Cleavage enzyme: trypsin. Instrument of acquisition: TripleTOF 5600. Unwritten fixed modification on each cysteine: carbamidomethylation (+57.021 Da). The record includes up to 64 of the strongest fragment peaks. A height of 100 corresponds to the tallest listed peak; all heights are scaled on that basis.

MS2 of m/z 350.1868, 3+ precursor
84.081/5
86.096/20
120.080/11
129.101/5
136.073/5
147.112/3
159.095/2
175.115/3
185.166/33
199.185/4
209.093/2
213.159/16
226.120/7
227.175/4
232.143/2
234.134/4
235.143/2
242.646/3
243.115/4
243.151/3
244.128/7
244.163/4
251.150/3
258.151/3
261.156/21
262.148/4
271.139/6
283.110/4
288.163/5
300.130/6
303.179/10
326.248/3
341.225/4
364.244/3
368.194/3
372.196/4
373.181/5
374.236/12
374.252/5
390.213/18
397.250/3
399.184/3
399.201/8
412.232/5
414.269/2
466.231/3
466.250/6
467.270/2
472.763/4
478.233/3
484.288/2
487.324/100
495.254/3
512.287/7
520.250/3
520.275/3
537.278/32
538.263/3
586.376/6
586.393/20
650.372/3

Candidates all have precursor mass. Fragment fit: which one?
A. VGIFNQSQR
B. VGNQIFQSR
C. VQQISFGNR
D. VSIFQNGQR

Answer: B
Count of matched b and y ions: 2 for A, 7 for B, 0 for C and 1 for D.

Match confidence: 0.98
Peak labels:
262.148: y2 +SR
390.213: y3 +Q
537.278: y4 +F
650.372: y5 +I
271.139: b3 +VGN
399.201: b4 +Q
512.287: b5 +I
372.196: y3-H2O
373.181: y3-NH3
520.250: y4-NH3
495.254: b5-NH3
129.101: a2
484.288: a5
300.130: internal GNQ
86.096: imm L/I
120.080: imm F